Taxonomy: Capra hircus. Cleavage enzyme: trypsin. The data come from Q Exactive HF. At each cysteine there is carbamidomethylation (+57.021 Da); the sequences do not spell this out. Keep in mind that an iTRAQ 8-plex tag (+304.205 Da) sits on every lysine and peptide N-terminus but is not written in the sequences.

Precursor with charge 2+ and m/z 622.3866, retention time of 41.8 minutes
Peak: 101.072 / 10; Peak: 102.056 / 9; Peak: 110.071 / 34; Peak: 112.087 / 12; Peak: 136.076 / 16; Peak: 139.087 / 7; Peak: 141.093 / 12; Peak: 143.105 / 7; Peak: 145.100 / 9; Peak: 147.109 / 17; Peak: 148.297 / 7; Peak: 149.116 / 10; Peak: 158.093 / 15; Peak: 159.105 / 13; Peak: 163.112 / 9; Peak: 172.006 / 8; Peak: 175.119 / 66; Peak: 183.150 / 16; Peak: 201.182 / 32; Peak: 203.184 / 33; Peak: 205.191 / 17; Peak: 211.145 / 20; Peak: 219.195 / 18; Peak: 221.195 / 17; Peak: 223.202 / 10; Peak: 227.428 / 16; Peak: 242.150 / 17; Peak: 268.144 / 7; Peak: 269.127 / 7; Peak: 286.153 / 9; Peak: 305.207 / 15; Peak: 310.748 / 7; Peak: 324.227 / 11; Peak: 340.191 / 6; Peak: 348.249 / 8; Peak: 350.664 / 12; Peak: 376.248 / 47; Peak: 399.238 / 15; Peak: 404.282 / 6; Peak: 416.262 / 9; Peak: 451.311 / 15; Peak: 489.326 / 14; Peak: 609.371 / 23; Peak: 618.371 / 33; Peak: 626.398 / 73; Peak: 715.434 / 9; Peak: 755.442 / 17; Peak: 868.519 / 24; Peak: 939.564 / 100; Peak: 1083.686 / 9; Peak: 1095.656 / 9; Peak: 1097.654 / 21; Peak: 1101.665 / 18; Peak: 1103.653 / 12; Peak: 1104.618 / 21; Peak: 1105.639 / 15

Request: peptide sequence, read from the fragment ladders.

Precursor at m/z 622.3866 and 2+, hence neutral mass 1242.759 Da.

Start at 19.018 (water plus a proton) and follow the y series from the C-terminus:
y1 175.119: +156.101 = R
y3 416.262: +241.143 = tentatively L/I + Q, order unknown
y5 626.398: +210.136 = tentatively L/I + P, order unknown
y6 755.442: +129.044 = E
y7 868.519: +113.077 = L/I
Taking the last y ion from MH+ leaves 375.25 = A with the terminal +304.21

b series, N-terminal end first, starting from the mass of a proton (1.007):
b1 376.248: +375.241 = A with the terminal +304.21
b2 489.326: +113.078 = L/I
b3 618.371: +129.045 = E
b4 715.434: +97.063 = P

Across the two ladders, b 715.434 to the complement of y 416.262: 113.08 = L/I

Reading, N- to C-terminus: ALEPL[gap 241.143]R (unresolved stretches are given as masses). Each L may be isoleucine.

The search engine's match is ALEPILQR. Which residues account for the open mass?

241.143: LQ, 241.143 by calculation
Calculated mass 1242.760 Da; observed 1242.759 Da.

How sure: 0.99
Marked peaks: imm. Q at 101.072, imm. E at 102.056, imm. R-NH3 at 112.087, y_1-NH3 at 158.093, y_1 at 175.119, y_2-NH3 at 286.153, internal PIL at 324.227, a_1 at 348.249, b_1 at 376.248, y_3-NH3 at 399.238, y_3 at 416.262, b_2 at 489.326, y_5-NH3 at 609.371, b_3 at 618.371, y_5 at 626.398, b_4 at 715.434, y_6 at 755.442, y_7 at 868.519